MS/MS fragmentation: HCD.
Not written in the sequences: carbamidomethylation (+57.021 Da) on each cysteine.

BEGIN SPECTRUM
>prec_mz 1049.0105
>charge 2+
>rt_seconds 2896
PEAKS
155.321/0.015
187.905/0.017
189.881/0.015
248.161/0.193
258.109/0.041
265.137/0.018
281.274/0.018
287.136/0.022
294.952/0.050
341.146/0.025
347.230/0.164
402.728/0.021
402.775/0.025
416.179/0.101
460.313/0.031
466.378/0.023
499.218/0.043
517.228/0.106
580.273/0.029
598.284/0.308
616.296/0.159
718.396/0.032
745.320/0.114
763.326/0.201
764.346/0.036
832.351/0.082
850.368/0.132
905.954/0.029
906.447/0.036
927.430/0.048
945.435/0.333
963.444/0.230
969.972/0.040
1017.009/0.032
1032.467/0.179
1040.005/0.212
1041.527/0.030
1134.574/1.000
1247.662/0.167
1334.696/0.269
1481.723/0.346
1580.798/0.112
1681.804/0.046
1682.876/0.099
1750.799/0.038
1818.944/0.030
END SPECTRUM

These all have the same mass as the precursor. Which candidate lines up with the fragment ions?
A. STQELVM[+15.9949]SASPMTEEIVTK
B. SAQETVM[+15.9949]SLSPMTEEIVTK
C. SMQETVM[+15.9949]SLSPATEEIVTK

Answer: B

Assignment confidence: 98%
Peak identities:
y2	248.161
y3	347.230
y4	460.313
y6	718.396
y10	1134.574
y11	1247.662
y12	1334.696
y13	1481.723
y14	1580.798
y16++	905.954
y17++	969.972
b3	287.136
b4	416.179
b5	517.228
b6	616.296
b7	763.326
b8	850.368
b9	963.444
b16	1750.799
b5-H2O	499.218
b6-H2O	598.284
b7-H2O	745.320
b8-H2O	832.351
b9-H2O	945.435
b10-H2O	1032.467
p-CH4SO++	1017.009
p-H2O++	1040.005
int QE	258.109